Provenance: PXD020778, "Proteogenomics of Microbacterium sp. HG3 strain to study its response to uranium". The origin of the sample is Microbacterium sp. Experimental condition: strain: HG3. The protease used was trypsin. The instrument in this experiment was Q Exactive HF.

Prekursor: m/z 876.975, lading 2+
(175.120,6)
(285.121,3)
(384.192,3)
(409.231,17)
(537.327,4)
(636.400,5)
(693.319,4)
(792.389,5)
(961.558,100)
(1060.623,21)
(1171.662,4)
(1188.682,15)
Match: VGGSTYQVPVEVKPHR
How sure: highly likely
Explained intensity: 98%
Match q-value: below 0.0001
Measured neutral mass: 1751.935 Da
Order taken from the database: V1-Y6, P9-E11, P14-H15
Fragment annotation: y1 at 175.12, y3 at 409.23, y4 at 537.33, y5 at 636.40, y8 at 961.56, y9 at 1060.62, y10 at 1188.68, b7 at 693.32, b8 at 792.39, y10-NH3 at 1171.66, b5-H2O at 384.19